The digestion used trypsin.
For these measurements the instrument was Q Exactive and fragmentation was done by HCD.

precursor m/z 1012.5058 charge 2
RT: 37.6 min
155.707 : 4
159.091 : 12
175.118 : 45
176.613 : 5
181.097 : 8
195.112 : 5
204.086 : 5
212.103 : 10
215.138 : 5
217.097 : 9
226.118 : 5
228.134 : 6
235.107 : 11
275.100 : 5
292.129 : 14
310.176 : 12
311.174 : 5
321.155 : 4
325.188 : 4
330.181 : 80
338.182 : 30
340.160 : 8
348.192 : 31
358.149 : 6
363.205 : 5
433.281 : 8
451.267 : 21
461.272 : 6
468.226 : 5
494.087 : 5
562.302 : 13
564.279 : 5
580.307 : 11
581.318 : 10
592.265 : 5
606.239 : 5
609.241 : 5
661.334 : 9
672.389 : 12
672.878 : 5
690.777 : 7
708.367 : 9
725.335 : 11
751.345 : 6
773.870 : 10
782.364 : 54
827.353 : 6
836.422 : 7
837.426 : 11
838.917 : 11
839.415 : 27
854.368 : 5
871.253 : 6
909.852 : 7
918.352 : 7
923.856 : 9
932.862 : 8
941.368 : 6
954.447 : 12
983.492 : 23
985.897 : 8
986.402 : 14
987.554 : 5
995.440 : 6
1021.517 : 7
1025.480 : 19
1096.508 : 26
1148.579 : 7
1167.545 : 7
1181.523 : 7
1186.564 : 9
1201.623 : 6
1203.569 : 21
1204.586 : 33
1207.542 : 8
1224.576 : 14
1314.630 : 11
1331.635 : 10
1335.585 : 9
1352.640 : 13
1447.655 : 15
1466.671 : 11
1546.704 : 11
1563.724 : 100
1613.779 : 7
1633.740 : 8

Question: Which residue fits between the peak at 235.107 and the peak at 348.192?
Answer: The step is 113.085; leucine or isoleucine (L/I) has residue mass 113.084 and matches it.

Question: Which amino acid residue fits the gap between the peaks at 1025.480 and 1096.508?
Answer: The peaks are 71.028 apart, matching alanine (A) with residue mass 71.037.

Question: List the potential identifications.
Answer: FSLLPNQQAADEELSAYK
Est. probability: 99%

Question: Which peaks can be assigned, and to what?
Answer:
int. PN	212.103
b2-H2O	217.097
b2	235.107
y2	310.176
int. LPN	325.188
b3-H2O	330.181
int. PNQ	340.160
b3	348.192
y3-H2O	363.205
a4	433.281
b4	461.272
y13-NH3²⁺	725.335
y14²⁺	782.364
y15²⁺	838.917
y7	839.415
y8	954.447
y9	1025.480
y10	1096.508
y11-NH3	1207.542
y11	1224.576
b12	1314.630
y12-NH3	1335.585
y12	1352.640
y13	1466.671
y14-NH3	1546.704
y14	1563.724

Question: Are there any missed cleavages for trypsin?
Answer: None.